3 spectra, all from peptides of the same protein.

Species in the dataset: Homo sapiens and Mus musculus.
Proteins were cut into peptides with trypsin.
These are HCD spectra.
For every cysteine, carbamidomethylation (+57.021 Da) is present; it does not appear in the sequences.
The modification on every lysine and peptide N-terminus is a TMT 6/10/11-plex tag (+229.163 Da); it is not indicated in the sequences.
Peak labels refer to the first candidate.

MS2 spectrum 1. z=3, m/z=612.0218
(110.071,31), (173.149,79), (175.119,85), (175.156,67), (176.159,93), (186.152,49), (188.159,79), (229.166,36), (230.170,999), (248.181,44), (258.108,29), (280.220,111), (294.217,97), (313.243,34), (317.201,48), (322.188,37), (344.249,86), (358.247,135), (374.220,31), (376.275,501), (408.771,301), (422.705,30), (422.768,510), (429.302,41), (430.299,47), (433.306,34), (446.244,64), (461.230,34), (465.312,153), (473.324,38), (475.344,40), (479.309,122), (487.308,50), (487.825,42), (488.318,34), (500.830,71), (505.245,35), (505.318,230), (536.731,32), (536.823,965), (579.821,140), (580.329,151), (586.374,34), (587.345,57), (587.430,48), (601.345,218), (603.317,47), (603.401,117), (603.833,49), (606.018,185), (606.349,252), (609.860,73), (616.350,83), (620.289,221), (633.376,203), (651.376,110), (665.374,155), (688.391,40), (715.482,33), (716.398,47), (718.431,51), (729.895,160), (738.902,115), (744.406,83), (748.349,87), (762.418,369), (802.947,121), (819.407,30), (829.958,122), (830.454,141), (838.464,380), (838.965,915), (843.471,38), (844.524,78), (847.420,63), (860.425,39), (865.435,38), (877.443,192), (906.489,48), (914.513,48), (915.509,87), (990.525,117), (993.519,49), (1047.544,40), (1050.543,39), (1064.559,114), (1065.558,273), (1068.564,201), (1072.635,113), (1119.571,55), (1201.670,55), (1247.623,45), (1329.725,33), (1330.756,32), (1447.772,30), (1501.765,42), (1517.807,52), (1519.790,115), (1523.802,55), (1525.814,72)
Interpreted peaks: 230.170 [whole tag], 536.823 [b5++], 422.768 [b3++], 376.275 [y1], 762.418 [y4], 606.349 [prec-NH3+++], 505.318 [y2], 601.345 [b6++], 633.376 [y3], 877.443 [y5], 606.018 [prec-H2O+++], 729.895 [b8++], 665.374 [b7++], 358.247 [b2++], 479.309 [b4++], 990.525 [y6], 1072.635 [b5], 294.217 [b1++], 744.406 [y4-H2O], 616.350 [y3-NH3], 844.524 [b3], 1119.571 [y7], 1201.670 [b6], 487.308 [y2-H2O], 587.430 [b1], 1247.623 [y8], 860.425 [y5-NH3], 715.482 [b2], 258.108 [int(QE)]
Rank 1: KQELDEQEK
Confidence: near certain, 99%

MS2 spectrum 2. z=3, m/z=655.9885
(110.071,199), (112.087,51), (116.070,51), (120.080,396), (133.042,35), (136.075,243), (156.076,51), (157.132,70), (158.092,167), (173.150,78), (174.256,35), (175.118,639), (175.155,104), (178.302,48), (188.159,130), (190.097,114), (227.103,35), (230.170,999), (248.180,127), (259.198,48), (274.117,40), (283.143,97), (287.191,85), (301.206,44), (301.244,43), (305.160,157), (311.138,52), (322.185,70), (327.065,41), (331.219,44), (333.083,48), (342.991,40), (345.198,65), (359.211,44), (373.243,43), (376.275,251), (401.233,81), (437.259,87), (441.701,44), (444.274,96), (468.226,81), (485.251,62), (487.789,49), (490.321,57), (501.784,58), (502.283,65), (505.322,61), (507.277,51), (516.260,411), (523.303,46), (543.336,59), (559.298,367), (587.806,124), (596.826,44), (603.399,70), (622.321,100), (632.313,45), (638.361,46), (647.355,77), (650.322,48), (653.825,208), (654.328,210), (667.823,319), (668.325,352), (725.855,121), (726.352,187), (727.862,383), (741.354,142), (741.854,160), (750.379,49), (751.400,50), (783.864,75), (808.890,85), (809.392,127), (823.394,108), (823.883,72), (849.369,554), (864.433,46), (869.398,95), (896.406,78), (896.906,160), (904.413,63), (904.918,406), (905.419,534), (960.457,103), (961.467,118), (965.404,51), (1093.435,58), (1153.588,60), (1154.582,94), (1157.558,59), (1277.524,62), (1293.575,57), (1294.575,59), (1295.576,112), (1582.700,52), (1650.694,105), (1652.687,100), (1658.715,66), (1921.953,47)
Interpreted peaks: 230.170 [whole tag], 175.118 [y1], 849.369 [y6], 516.260 [b3], 120.080 [F immonium], 559.298 [b6++], 668.325 [b8++ isotope], 667.823 [b8++], 136.075 [Y immonium], 726.352 [y9++ isotope], 158.092 [y1-NH3], 741.854 [b9++ isotope], 305.160 [y2-NH3], 741.354 [b9++], 587.806 [b7++], 725.855 [y9++], 437.259 [b4++], 287.191 [b1], 468.226 [y3-NH3], 401.233 [b2], 322.185 [y2], 502.283 [b5++ isotope], 485.251 [y3], 501.784 [b5++], 1093.435 [y8], 112.087 [R-NH3 immonium], 333.083 [int(DGC)], 259.198 [a1], 632.313 [y4], 373.243 [a2], 133.042 [C(cam) immonium]
Rank 1: GNDKEDGCFYFR
Confidence: near certain, 99%

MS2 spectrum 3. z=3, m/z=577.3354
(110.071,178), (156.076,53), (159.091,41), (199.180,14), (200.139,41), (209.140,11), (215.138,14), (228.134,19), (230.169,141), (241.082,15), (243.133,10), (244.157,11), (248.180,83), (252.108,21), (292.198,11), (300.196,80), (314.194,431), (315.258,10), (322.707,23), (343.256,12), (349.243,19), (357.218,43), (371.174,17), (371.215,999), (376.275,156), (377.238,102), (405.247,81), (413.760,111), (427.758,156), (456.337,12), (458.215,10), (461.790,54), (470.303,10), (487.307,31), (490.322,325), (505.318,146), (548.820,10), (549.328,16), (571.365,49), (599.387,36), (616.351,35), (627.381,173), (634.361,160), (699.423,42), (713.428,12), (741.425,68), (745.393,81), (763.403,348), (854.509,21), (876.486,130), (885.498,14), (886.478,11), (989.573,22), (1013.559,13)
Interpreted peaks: 371.215 [b4++], 314.194 [b3++], 763.403 [y4], 490.322 [b2], 110.071 [H immonium], 627.381 [b3], 634.361 [y3], 427.758 [b5++], 376.275 [y1], 505.318 [y2], 230.169 [whole tag], 876.486 [y5], 377.238 [b1], 745.393 [y4-H2O], 741.425 [b4], 200.139 [int(NL-CO)], 599.387 [a3], 616.351 [y3-H2O], 487.307 [y2-H2O], 989.573 [y6], 252.108 [int(HN)], 854.509 [b5], 228.134 [int(NL)], 349.243 [a1], 215.138 [int(IE-CO)], 713.428 [a4], 244.157 [y2-H2O++], 548.820 [b7++], 243.133 [int(IE)]
Rank 1: FLHNLIEEEK
Confidence: near certain, 99%

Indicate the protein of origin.
Structural maintenance of chromosomes flexible hinge domain-containing protein 1 (Smchd1, Q6P5D8, Mus musculus).